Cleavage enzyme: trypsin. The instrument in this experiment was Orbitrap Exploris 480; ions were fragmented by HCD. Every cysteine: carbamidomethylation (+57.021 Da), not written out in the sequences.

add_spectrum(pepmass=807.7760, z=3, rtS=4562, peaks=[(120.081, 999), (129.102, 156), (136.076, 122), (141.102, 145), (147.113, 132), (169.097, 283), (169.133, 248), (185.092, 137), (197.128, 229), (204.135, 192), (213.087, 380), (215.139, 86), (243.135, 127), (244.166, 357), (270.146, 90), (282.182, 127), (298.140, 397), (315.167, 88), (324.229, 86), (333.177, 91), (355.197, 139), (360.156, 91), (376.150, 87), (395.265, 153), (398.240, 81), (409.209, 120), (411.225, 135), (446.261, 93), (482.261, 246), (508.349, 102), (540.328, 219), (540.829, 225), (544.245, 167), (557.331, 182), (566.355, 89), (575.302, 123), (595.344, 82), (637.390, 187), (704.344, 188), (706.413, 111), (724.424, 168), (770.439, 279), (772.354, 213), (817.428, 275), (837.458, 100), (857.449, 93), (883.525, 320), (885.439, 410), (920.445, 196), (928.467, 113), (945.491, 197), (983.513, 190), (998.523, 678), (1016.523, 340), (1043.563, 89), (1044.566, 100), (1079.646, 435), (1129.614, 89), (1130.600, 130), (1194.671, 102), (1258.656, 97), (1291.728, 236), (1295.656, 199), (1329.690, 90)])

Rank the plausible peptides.
APIILESMQFPDPVINVAIEPK, 99%

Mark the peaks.
120.081 = immonium F, 129.102 = y1-H2O, 141.102 = a2, 147.113 = y1, 169.097 = b2, 169.133 = int PV-CO, 185.092 = int PD-CO, 197.128 = int PV, 213.087 = int PD, 215.139 = int LE-CO, 243.135 = int LE, 244.166 = y2, 282.182 = b3, 324.229 = int PII, 355.197 = y3-H2O, 360.156 = int FPD, 395.265 = b4, 398.240 = int INVA, 409.209 = int PDPV, 411.225 = int AIEP, 508.349 = b5, 540.328 = y10^2, 540.829 = y10^2+i, 557.331 = y5, 566.355 = int PIILE, 637.390 = b6, 706.413 = b7-H2O, 724.424 = b7, 770.439 = y7, 837.458 = b8-H2O, 883.525 = y8, 983.513 = b9, 1079.646 = y10, 1130.600 = b10, 1194.671 = y11, 1291.728 = y12
Likely co-fragmented peptide: IPEGM(+15.99)IDLLPAELAQLEELEGK, 3+, precursor 808.76. Ions: 204.135 = y2, 333.177 = y3, 446.261 = y4, 544.245 = b5, 575.302 = y5, 704.344 = y6, 772.354 = b7, 817.428 = y7, 885.439 = b8, 945.491 = y8, 998.523 = b9, 1016.523 = y9, 1129.614 = y10, 1258.656 = y11, 1295.656 = b12, 1329.690 = y12